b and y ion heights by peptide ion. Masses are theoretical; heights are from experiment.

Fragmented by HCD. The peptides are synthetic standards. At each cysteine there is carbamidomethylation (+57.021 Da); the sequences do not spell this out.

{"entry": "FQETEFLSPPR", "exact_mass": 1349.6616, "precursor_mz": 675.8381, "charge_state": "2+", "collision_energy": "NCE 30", "mz": [175.119, 272.172, 276.134, 369.224, 405.177, 456.257, 506.225, 569.341, 602.304, 635.267, 716.409, 782.336, 845.452, 946.499, 982.452, 1075.542, 1176.557, 1203.600], "intensity": [8, 5, 60, 59, 15, 47, 4, 27, 3, 3, 46, 1, 31, 49, 2, 100, 1, 3], "label": ["y1", "y2", "b2", "y3", "b3", "y4", "b4", "y5", "y10(2+)", "b5", "y6", "b6", "y7", "y8", "b8", "y9", "b10", "y10"]}

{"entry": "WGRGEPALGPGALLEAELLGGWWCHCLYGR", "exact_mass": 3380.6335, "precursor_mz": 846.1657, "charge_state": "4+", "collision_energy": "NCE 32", "mz": [175.119, 232.140, 244.108, 342.167, 377.685, 395.204, 400.209, 403.192, 434.227, 457.231, 462.738, 508.288, 511.264, 539.775, 575.294, 576.247, 586.273, 631.836, 668.318, 669.287, 688.378, 697.798, 726.308, 752.899, 754.363, 782.850, 788.418, 805.377, 820.065, 839.072, 852.939, 867.447, 900.446, 903.914, 909.481, 924.469, 939.432, 965.408, 1003.954, 1060.496, 1078.543, 1117.038, 1149.580, 1151.487, 1181.067, 1229.593, 1258.104, 1262.664, 1337.567, 1375.748, 1394.588, 1451.610, 1564.694, 1677.778], "intensity": [13, 37, 2, 7, 10, 27, 6, 6, 10, 2, 22, 15, 16, 67, 100, 8, 28, 40, 24, 10, 11, 20, 58, 9, 46, 38, 7, 23, 18, 4, 6, 59, 2, 20, 3, 70, 38, 23, 43, 39, 5, 13, 15, 19, 6, 9, 7, 10, 6, 2, 11, 31, 8, 2], "label": ["y1", "y2", "b2", "b6(2+)", "b7(2+)", "y3", "b3", "y6(2+)", "b8(2+)", "b4", "b9(2+)", "y4", "b10(2+)", "b11(2+)", "b12(2+)", "y8(2+)", "b5", "b13(2+)", "y5", "y9(2+)", "b14(2+)", "y10(2+)", "y11(2+)", "b15(2+)", "b7", "y12(2+)", "b16(2+)", "y6", "y21(3+)", "y22(3+)", "b17(2+)", "b8", "y24(3+)", "y14(2+)", "b18(2+)", "b9", "y15(2+)", "y7", "y16(2+)", "y17(2+)", "b11", "y18(2+)", "b12", "y8", "y20(2+)", "y21(2+)", "y22(2+)", "b13", "y9", "b14", "y10", "y11", "y12", "y13"]}

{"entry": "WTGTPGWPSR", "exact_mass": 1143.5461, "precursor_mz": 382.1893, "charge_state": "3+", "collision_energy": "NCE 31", "mz": [175.119, 180.106, 262.151, 273.145, 288.134, 345.156, 350.182, 359.204, 545.283, 600.278, 602.305], "intensity": [30, 22, 18, 1, 4, 2, 2, 100, 8, 3, 17], "label": ["y1", "y3(2+)", "y2", "y4(2+)", "b2", "b3", "y6(2+)", "y3", "y4", "b6", "y5"]}